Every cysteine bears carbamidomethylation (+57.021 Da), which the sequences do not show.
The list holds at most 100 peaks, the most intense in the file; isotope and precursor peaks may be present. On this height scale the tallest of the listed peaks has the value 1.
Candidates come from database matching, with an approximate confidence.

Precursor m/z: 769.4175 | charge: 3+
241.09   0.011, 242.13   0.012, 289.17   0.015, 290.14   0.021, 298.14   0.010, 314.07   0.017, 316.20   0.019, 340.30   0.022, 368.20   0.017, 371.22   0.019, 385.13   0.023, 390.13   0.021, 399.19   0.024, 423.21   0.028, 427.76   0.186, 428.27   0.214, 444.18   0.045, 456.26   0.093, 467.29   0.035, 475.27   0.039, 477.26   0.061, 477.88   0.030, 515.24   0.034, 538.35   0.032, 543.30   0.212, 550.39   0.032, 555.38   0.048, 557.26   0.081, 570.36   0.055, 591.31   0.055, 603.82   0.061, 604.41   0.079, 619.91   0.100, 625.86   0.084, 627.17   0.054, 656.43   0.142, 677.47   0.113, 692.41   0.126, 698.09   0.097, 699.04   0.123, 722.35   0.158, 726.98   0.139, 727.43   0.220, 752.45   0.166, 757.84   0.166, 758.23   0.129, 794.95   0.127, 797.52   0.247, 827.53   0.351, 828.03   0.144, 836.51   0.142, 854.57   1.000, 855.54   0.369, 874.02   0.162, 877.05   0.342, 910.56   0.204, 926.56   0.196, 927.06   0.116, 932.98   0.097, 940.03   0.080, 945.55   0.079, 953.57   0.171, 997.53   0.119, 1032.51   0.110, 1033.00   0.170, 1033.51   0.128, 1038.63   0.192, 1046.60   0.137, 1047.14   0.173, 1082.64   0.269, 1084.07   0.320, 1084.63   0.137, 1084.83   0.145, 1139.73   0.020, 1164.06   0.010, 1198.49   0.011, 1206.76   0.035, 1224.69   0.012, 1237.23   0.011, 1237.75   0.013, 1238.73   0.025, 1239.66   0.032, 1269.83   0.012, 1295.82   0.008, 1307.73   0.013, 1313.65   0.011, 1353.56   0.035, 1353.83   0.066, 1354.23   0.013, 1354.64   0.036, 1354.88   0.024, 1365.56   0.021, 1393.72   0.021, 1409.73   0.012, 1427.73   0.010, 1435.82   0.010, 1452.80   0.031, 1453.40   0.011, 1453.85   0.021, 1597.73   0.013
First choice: ITPWEAVLGASVEVPTLDGPVR
Certainty: 0.99
Mods: none
Elemental formula: C105H168N26O32
Calculated monoisotopic mass: 2305.2318 Da
Error: -0.5 ppm
Share of listed intensity explained: 45%
Protein: Cytochrome C biogenesis protein (BAE27_14850, A0A1E7YIX7)
Protein's organism: Acidithiobacillus caldus
Order taken from the database: I1-T2, P3-V7, G9-A10, P15-T16, G19-R22
Ions assigned: 427.76 y8^2 | 428.27 y4 | 477.26 y9^2 | 543.30 y5 | 591.31 y11^2 | 603.82 b12-18^2 | 625.86 y12-18^2 | 656.43 y6 | 677.47 b13^2 | 699.04 y14^2 | 726.98 b14^2 | 797.52 b7 | 836.51 y8-18 | 854.57 y8 | 855.54 y8 isotope | 910.56 b8 | 940.03 b18^2 | 953.57 y9 | 1038.63 b10 | 1046.60 y20^2 | 1082.64 y10 | 1206.76 b12-18 | 1224.69 b12 | 1353.83 b13 | 1452.80 b14

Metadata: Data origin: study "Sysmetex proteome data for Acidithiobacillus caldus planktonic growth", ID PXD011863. The sample was taken from Acidithiobacillus caldus. Experimental condition: material: planktonic cells. Digestion enzyme: trypsin. Spectra from LTQ Orbitrap Elite. Fragment tolerance: 0.5 m/z.